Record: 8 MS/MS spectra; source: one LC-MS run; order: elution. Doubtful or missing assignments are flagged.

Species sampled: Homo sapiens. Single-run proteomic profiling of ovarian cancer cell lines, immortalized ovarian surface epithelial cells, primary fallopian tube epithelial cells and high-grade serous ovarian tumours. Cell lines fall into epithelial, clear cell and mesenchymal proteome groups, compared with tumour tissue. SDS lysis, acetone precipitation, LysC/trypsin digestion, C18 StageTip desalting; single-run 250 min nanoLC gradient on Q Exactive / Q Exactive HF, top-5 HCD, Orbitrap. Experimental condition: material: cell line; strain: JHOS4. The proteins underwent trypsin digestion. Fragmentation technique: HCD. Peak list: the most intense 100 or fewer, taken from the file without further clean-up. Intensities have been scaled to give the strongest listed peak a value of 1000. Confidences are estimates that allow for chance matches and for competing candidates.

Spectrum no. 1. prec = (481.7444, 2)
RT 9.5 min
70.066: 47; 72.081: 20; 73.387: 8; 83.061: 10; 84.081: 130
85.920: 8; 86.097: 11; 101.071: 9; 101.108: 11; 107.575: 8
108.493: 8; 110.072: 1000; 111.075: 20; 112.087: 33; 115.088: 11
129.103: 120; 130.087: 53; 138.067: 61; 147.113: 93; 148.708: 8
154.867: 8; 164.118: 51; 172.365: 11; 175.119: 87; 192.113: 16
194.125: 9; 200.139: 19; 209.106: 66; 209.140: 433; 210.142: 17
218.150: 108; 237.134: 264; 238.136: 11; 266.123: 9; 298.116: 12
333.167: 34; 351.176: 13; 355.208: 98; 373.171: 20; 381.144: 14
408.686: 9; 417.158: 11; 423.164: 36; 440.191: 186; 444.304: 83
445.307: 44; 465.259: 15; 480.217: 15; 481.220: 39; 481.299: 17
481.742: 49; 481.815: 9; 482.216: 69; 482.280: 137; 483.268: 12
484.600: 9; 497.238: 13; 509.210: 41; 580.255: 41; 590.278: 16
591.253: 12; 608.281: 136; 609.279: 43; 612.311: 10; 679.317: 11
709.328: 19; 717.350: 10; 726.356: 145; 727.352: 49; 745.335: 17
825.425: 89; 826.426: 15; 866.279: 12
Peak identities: immonium H 110.07; a(2) 209.14; b(2) 237.13; y(6) 726.36; b(5) 608.28; immonium K-NH3 84.08; y(1)-H2O 129.10; y(2) 218.15; y(3) 355.21; y(1) 147.11; y(7) 825.43; internal HA 209.11; y(1)-NH3 130.09; p^2 481.74; internal NEQH 509.21; b(3)-H2O 333.17; immonium V 72.08; b(6)^2 373.17; immonium H iso1 111.08; y(6)-NH3 709.33; y(2)-H2O 200.14; b(6) 745.34; a(2) iso1 210.14; b(5)-H2O 590.28; y(4)-H2O 465.26; y(7) iso1 826.43; b(3) 351.18; b(5)-NH3 591.25; immonium K 101.11; b(2) iso1 238.14; y(5) 612.31; immonium Q 101.07; b(7)^2 408.69
Proposed peptide: HVNEQHAK
Reliability: 0.99

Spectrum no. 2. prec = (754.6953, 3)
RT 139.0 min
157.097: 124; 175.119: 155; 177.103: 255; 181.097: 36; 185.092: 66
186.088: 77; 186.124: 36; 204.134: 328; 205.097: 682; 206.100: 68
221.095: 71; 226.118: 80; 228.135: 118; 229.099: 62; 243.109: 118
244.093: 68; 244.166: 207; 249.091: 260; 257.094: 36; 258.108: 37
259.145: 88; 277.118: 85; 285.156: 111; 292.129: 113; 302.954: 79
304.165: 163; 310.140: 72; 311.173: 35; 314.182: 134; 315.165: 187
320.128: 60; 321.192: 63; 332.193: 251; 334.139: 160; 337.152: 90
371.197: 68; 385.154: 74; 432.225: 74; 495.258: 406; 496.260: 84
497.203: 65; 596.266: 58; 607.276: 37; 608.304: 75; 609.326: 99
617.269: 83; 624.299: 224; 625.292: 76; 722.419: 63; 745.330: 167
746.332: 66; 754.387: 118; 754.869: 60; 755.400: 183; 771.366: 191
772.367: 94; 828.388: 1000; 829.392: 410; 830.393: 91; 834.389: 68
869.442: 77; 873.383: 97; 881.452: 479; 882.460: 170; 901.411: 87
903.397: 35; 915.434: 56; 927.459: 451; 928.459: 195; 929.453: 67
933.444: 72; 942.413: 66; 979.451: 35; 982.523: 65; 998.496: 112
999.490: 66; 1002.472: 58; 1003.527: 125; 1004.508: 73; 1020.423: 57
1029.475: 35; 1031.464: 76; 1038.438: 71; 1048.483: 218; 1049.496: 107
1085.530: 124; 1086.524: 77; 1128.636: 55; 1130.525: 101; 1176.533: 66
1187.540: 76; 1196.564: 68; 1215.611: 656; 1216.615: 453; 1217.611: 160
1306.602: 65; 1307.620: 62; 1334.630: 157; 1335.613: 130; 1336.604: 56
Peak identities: y(7) 828.39; b(2) 205.10; y(8) 927.46; y(7) iso1 829.39; y(4) 495.26; y(2) 204.13; a(2) 177.10; y(3) 332.19; y(5) 624.30; b(9) 1048.48; y(8) iso1 928.46; y(6) 771.37; y(3)-NH3 315.17; b(3) 304.17; internal GFE 334.14; b(12) 1334.63; y(3)-H2O 314.18; internal GV 157.10; y(10) 1085.53; internal VQ 228.14; internal YQ 292.13; y(9) 998.50; internal GVQ 285.16; y(6) iso1 772.37; y(7) iso2 830.39; internal FE 277.12; y(4) iso1 496.26; internal QG 186.09; b(9)-NH3 1031.46; b(4) 432.23; b(2) iso1 206.10; b(7) 834.39; y(11)-NH3 1196.56; internal DQ 244.09; b(10) 1176.53; internal GFEY 497.20; y(16)^2 915.43; y(5)-NH3 607.28; y(2)-H2O 186.12; y(17)^2 979.45; b(18)^2 1029.48
Proposed peptide: FGVQMDRVDQSAVGFEYQGK picked at isotope +1
Reliability: 0.90
Likely also present: M(+15.99)TAQELANGIPDSGHLYASIR (3+), giving y(1) 175.12; b(2) 249.09; b(3) 320.13; y(6) 722.42; y(9) 1003.53; y(11) 1215.61

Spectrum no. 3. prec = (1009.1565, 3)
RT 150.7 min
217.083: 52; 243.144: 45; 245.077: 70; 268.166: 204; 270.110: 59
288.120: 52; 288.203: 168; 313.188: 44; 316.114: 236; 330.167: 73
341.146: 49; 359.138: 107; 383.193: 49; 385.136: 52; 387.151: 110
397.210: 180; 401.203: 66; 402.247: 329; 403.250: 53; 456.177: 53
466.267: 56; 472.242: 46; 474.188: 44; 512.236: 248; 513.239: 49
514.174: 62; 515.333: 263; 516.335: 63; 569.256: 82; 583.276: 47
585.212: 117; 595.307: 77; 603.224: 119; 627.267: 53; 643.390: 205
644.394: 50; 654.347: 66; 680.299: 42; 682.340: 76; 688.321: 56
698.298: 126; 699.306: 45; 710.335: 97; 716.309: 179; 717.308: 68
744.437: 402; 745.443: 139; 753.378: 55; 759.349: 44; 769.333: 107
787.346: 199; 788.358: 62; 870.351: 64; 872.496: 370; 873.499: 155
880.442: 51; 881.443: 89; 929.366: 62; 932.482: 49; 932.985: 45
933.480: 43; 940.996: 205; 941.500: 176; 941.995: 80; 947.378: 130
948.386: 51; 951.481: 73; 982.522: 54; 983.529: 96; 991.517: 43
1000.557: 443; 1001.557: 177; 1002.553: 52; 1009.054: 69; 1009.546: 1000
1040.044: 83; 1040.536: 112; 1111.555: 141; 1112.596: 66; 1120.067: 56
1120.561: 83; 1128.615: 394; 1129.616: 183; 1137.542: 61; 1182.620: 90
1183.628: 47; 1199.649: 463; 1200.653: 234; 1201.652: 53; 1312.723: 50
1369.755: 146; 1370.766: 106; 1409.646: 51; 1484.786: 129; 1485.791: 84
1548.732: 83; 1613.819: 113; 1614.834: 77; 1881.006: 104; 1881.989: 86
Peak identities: y(10) 1199.65; y(8) 1000.56; y(6) 744.44; y(9) 1128.62; y(7) 872.50; y(3) 402.25; y(4) 515.33; internal PK(+42.01)ED 512.24; b(3) 316.11; y(10) iso1 1200.65; y(5) 643.39; y(16)^2 941.00; internal PK(+42.01) 268.17; b(8) 787.35; y(9) iso1 1129.62; internal PK(+42.01)E 397.21; b(7) 716.31; y(8) iso1 1001.56; y(16)^2 iso1 941.50; y(2) 288.20; y(7) iso1 873.50; y(12) 1369.76; y(19)-NH3^2 1111.56; y(6) iso1 745.44; b(9) 947.38; y(13) 1484.79; b(7)-H2O 698.30; b(6) 603.22; b(6)-H2O 585.21; y(14) 1613.82; b(4) 387.15; b(8)-H2O 769.33; internal C(+57.02)PT 359.14; y(12) iso1 1370.77; internal PTPK(+42.01)ED 710.34; y(8)-NH3 983.53; y(10)-NH3 1182.62; y(13) iso1 1485.79; y(19)^2 iso1 1120.56; y(18)^2 1040.04; internal PK(+42.01)EDG 569.26; y(16)^2 iso2 942.00; y(14) iso1 1614.83; internal PTPK(+42.01)E 595.31; internal PK(+42.01)EDGL 682.34; internal SEL 330.17; internal DE 245.08; b(7) iso1 717.31; internal ASEL 401.20; y(4) iso1 516.34; b(9)-H2O 929.37; y(19)^2 1120.07; internal PTPK(+42.01) 466.27; y(17)-H2O^2 982.52; y(10) iso2 1201.65; y(3) iso1 403.25; b(5)-H2O 456.18; y(8) iso2 1002.55; internal SE 217.08; a(3) 288.12; b(9) iso1 948.39; y(5) iso1 644.39; y(11) 1312.72; internal PK(+42.01)ED iso1 513.24; y(16)-NH3^2 932.48; y(10)-NH3 iso1 1183.63; y(16)-NH3^2 iso1 932.99; b(7)-H2O iso1 699.31; b(5) 474.19; a(8) 759.35; internal LAQ 313.19; y(17)^2 991.52; y(16)-NH3^2 iso2 933.48
Proposed peptide: ADEASELAC(+57.02)PTPK(+42.01)EDGLAQQQTQLNLR
Reliability: 0.99

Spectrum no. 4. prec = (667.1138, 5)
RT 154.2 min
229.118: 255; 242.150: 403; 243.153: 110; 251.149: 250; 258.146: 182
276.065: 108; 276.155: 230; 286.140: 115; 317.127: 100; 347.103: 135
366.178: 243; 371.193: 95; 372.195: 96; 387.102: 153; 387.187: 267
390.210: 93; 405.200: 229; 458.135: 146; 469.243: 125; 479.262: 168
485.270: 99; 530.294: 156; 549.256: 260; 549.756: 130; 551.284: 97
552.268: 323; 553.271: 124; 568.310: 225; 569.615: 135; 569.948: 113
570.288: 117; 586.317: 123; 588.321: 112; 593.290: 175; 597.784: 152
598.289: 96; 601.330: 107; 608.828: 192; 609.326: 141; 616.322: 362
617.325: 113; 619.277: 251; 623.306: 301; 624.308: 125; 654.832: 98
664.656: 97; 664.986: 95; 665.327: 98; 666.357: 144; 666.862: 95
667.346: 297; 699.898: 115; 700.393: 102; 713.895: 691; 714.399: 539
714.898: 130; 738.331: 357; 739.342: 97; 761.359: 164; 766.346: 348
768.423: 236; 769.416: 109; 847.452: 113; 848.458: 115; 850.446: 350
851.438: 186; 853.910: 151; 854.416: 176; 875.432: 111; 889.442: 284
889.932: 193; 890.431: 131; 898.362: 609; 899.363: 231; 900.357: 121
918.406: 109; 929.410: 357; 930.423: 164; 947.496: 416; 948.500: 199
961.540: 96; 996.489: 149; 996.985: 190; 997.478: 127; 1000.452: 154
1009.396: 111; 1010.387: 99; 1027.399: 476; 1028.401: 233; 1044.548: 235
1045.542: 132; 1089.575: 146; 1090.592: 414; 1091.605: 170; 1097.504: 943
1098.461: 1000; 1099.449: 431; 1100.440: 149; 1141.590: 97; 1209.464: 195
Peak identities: y(9) 1098.46; y(7) 898.36; y(8) 1027.40; b(5) 616.32; y(6) 738.33; y(4) 552.27; y(5) 623.31; b(16)^2 889.44; y(3)-H2O 387.19; b(2) 251.15; b(3) 366.18; y(8) iso1 1028.40; y(7) iso1 899.36; y(2) 276.16; y(3) 405.20; y(10)-NH3 1209.46; b(18)^2 iso1 996.99; y(2)-H2O 258.15; b(15)^2 iso1 854.42; b(16)^3 593.29; b(4) 479.26; b(10)^2 597.78; b(15)^2 853.91; b(18)^2 996.49; internal C(+57.02)DA 347.10; b(15)^3 569.62; b(18)^2 iso2 997.48; y(5) iso1 624.31; y(4) iso1 553.27; b(15)^3 iso2 570.29; internal LDG 286.14; b(5) iso1 617.33; b(15)^3 iso1 569.95; y(8)-H2O 1009.40; y(8)-NH3 1010.39; b(18)^3 iso2 665.33; b(18)^3 664.66; b(10)^2 iso1 598.29; b(18)^3 iso1 664.99
Proposed peptide: HIDIHPENTHILDGNAVDLQAEC(+57.02)DAFEEK picked at isotope +1
Reliability: 0.90

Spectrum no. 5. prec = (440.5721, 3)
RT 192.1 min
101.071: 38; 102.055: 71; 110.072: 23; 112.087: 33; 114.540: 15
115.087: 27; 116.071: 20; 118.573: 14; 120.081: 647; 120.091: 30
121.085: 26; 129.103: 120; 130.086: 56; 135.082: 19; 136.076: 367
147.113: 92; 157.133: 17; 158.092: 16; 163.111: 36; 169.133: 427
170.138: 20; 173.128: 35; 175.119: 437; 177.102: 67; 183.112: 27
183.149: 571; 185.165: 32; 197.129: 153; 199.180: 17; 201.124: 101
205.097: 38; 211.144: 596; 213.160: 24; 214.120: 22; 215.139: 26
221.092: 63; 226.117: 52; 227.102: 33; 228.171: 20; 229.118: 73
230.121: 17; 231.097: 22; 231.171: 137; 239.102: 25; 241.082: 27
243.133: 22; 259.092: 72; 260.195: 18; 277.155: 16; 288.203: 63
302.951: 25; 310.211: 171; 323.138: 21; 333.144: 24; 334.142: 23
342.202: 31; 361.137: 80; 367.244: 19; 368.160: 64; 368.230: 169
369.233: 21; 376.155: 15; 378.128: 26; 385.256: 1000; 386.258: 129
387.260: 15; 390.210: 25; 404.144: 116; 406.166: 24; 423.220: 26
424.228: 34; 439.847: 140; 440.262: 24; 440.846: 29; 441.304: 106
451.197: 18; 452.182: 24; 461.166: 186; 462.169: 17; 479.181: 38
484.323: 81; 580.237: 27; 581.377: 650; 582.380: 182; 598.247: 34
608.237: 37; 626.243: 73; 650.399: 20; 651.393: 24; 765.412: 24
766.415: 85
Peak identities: y(3) 385.26; y(5) 581.38; immonium F 120.08; internal LP 211.14; internal LP-CO 183.15; y(1) 175.12; internal PV-CO 169.13; immonium Y 136.08; b(4)-H2O 461.17; y(5) iso1 582.38; internal LPV 310.21; y(3)-NH3 368.23; internal PV 197.13; y(3) iso1 386.26; b(3)-H2O 404.14; y(4) 484.32; b(5) 626.24; b(2) 259.09; a(1) 102.06; internal GF-CO 177.10; internal YGF 368.16; y(2) 288.20; internal YG 221.09; internal GF 205.10; b(4) 479.18; b(5)-H2O 608.24; a(5) 598.25; immonium R-NH3 112.09; b(2)-H2O 241.08; immonium F iso1 121.09; a(2) 231.10; y(3)-NH3 iso1 369.23; internal PV-CO iso1 170.14; y(3)-H2O 367.24; b(4)-H2O iso1 462.17; y(1)-NH3 158.09; y(3) iso2 387.26
Proposed peptide: EEYGFLPVPLR
Reliability: 0.99

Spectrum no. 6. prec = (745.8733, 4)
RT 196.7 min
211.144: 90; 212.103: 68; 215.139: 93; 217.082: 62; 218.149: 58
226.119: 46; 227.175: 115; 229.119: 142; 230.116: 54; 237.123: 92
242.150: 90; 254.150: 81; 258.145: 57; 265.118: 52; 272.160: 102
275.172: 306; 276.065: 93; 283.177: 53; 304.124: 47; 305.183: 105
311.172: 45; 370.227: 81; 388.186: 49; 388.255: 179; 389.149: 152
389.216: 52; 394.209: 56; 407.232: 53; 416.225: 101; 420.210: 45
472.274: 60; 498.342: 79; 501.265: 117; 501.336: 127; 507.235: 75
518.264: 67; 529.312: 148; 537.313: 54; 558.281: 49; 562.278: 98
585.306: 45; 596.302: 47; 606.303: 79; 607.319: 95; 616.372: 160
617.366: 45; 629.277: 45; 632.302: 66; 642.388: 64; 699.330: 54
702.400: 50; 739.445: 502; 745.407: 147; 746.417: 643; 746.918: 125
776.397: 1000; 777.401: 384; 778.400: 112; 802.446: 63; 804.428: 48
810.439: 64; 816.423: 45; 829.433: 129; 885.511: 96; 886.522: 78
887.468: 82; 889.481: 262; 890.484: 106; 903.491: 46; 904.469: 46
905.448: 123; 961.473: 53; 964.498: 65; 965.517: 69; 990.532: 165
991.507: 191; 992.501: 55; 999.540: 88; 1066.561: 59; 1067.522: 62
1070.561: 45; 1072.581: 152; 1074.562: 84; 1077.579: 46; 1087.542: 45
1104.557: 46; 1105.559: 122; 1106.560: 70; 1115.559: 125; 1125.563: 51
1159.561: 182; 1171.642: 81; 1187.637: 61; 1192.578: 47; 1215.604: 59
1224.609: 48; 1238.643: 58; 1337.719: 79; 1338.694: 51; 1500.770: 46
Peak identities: y(7) 776.40; y(7) iso1 777.40; y(3) 275.17; y(8) 889.48; y(4) 388.26; y(9) 990.53; y(6) 616.37; internal IC(+57.02)D 389.15; y(5) 501.34; y(10) 1105.56; y(7) iso2 778.40; y(8) iso1 890.48; b(3) 272.16; internal LGA 242.15; b(3)-H2O 254.15; b(13) 1337.72; y(10) iso1 1106.56; b(5)-H2O 518.26; b(12) 1238.64; y(2) 218.15; y(3)-NH3 258.15; b(11) 1125.56; y(11) 1192.58; b(14) 1500.77; y(10)-H2O 1087.54
Proposed peptide: IGTYTGPLQHGIVYSGGSSDTIC(+57.02)DLLGAK
Reliability: 0.99

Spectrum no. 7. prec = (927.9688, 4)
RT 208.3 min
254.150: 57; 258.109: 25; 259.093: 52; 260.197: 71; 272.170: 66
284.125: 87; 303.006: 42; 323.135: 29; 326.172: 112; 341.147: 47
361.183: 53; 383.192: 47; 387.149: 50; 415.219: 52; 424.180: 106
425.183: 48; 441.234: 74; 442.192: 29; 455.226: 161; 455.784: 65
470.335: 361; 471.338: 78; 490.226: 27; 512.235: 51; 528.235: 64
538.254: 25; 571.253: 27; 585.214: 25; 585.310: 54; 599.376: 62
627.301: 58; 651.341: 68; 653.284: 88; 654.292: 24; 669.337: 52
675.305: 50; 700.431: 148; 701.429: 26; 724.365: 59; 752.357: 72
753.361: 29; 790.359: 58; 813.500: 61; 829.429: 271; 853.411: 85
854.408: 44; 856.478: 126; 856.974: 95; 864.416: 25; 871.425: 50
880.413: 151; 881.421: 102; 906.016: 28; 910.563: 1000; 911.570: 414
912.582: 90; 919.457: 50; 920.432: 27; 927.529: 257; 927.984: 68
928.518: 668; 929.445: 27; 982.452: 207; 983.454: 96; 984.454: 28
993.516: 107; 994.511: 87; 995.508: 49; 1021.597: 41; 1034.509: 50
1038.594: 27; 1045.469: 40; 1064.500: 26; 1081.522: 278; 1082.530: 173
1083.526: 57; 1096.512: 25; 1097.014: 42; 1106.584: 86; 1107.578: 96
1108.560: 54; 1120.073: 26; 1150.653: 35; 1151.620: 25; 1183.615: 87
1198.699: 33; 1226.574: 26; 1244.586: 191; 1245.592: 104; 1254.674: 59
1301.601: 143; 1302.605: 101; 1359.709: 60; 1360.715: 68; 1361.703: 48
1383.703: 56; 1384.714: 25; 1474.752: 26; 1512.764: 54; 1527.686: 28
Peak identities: y(8) 910.56; y(8) iso1 911.57; y(4) 470.34; b(9) 1081.52; b(8) 982.45; b(10) 1244.59; b(9) iso1 1082.53; b(3) 455.23; y(6) 700.43; b(11) 1301.60; internal PEV 326.17; b(10) iso1 1245.59; b(11) iso1 1302.61; b(8) iso1 983.45; internal GPE 284.13; b(7) 853.41; y(4) iso1 471.34; internal PLTE 441.23; y(2) 260.20; y(8)^2 455.78; y(5) 599.38; y(7) 813.50; b(6) 724.37; y(11) 1254.67; internal PTAEEV 627.30; b(9) iso2 1083.53; y(13) 1512.76; internal EE 259.09; internal QEE 387.15; internal GPEV 383.19; b(7) iso1 854.41; y(9)-NH3 1021.60; internal DTQP 442.19; b(8) iso2 984.45; b(13) 1527.69; b(16)-NH3^2 920.43; b(9)-NH3 1064.50; y(6) iso1 701.43; b(10)-H2O 1226.57; internal QE 258.11
Proposed peptide: KYYPTAEEVYGPEVETIVQEEDTQPLTEPIIK
Reliability: 0.99

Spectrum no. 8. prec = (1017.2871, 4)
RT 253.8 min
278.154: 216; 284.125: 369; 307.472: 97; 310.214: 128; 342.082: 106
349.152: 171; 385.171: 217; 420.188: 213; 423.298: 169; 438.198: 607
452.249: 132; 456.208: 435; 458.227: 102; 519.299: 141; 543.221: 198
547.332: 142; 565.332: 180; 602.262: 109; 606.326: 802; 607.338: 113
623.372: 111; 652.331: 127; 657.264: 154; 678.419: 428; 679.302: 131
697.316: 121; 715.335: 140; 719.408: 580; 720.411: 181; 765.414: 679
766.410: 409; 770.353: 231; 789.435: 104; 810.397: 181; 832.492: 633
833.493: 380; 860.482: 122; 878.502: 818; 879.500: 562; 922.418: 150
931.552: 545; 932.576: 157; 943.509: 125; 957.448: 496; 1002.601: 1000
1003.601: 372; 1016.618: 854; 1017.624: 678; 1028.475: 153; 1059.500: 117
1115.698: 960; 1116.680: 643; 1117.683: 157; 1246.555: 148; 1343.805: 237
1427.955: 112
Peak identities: y(9) 1002.60; y(10) 1115.70; b(9) 878.50; y(5) 606.33; b(8) 765.41; y(7) 832.49; b(5)-H2O 438.20; y(6) 719.41; b(9) iso1 879.50; y(8) 931.55; b(5) 456.21; y(7) iso1 833.49; y(9) iso1 1003.60; internal PAD 284.13; y(12) 1343.81; b(4) 385.17; y(2) 278.15; internal PADMQ 543.22; y(6) iso1 720.41; internal PSAPVI 565.33; internal PVIL 423.30; y(4) 519.30; internal PSAPV 452.25; internal PVI 310.21; b(7) 652.33; y(17)^2 943.51; b(9)-H2O 860.48
Proposed peptide: EAPSAPVILPSAEQTTLEASSTPADMQN(+0.98)ILAVLLSQLMK
Reliability: 0.55
Lower-ranked matches: EAPSAPVILPSAEQTTLEASSTPADMQNILAVLLSQLMK picked at isotope +1 (0.30); none of these (0.15)